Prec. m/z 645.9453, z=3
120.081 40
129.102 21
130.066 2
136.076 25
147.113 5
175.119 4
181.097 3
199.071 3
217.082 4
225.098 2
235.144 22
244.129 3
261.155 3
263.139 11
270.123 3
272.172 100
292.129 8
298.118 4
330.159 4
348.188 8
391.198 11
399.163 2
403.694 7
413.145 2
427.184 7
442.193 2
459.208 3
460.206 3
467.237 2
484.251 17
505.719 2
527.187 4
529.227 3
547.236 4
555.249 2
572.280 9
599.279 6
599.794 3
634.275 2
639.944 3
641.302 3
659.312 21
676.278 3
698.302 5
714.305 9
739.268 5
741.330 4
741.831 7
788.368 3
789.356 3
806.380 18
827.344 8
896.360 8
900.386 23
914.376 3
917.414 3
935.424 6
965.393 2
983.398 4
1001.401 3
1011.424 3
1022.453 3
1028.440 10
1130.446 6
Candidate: (pyro)-QDDIKDESSEFSSHSNK (99%)
Modified residues: cyclisation to pyroglutamate on the N-terminus; Theoretical neutral mass: 1934.8130 Da; Mass error: +0.6 ppm; Matched intensity: 42%; Observed mass: 1934.814 Da
Interpreted peaks: 120.081: immonium F, 129.102: y1-H2O+, 659.312: y6+, 806.380: y7+, 572.280: y5+, 827.344: b7+, 896.360: b8-H2O+, 348.188: y3+, 741.831: y13++ isotope, 403.694: y7++, 935.424: y8+, 1130.446: b10+, 698.302: b6+, 147.113: y1+, 983.398: b9-H2O+, 330.159: y6++, 741.330: y13++, 199.071: a2+, 639.944: precursor-H2O+++, 459.208: y8-H2O++, 914.376: b8+, 788.368: y7-H2O+, 1001.401: b9+, 789.356: y7-NH3+, 1022.453: y9+, 261.155: y2+, 641.302: y6-H2O+, 917.414: y8-H2O+, 244.129: y2-NH3+, 460.206: KDES internal, 467.237: y4-H2O+, 555.249: y10++, 399.163: SSHS internal

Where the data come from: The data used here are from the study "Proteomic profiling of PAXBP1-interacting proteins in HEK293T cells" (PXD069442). Source species: Homo sapiens. Sample details: strain: HEK293T; material: cells; extract: in-gel tryptic digest of gel slices. The sample was digested using trypsin. The fragmentation method was HCD, and the measurements were made on Orbitrap Fusion.